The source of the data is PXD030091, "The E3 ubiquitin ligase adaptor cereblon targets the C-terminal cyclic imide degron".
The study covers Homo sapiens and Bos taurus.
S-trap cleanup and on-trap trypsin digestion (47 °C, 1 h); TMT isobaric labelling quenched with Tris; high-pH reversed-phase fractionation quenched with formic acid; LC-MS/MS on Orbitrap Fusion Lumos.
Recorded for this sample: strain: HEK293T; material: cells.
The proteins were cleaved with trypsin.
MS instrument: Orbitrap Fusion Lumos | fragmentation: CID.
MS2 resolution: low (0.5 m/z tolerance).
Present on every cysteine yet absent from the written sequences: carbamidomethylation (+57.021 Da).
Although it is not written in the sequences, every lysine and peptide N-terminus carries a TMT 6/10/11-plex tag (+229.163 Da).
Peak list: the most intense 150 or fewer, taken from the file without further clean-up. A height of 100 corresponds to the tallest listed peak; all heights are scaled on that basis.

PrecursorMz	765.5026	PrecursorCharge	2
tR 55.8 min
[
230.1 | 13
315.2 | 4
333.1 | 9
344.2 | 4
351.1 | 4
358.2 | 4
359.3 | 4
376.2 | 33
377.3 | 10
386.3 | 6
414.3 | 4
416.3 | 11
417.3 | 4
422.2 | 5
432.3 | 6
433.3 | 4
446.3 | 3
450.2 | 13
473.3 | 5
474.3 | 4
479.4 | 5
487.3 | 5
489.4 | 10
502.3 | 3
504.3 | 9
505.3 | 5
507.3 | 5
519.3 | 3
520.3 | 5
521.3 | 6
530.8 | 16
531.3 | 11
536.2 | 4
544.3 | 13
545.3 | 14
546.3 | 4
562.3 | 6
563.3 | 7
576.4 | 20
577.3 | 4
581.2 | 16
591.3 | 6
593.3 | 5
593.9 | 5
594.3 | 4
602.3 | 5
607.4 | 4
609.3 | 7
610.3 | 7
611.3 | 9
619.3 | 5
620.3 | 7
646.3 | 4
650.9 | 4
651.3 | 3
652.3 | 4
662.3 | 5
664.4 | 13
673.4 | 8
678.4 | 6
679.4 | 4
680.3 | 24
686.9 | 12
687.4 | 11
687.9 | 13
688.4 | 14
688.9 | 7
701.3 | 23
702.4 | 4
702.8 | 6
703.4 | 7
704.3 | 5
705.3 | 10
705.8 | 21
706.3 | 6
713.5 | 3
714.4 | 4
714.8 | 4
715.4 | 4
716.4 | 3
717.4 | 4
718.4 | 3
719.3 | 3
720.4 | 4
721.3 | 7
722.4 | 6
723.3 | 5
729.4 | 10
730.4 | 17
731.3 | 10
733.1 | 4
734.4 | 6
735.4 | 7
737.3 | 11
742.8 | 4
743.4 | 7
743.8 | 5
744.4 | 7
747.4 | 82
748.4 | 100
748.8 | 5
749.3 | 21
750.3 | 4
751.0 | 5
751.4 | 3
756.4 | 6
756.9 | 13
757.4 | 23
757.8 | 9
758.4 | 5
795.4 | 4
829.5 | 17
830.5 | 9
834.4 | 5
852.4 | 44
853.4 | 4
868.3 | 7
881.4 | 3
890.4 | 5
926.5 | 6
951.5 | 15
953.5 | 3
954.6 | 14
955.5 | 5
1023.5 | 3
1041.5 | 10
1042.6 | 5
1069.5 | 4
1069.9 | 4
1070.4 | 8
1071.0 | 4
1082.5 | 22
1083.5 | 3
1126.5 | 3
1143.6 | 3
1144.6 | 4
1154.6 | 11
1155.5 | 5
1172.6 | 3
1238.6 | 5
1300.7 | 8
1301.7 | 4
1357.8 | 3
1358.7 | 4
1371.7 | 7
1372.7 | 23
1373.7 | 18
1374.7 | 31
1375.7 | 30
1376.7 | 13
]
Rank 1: NKGPVSIK
How sure: very likely
Next best: -
Precursor mass error: -0.2 ppm; Intensity explained: 15%; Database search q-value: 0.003; Measured neutral mass: 1528.991 Da
Fragment ions: y1 376.2, y2 489.4, y3 576.4, y6 829.5, b1 344.2, b2 701.3, b5 954.6, b6 1041.5, b7 1154.6, y1-H2O 358.2, y1-NH3 359.3, a2 673.4, a3 730.4, y1 iso1 377.3, y3 iso1 577.3, b2 iso1 702.4, y6 iso1 830.5, b5 iso1 955.5, b6 iso1 1042.6, b7 iso1 1155.5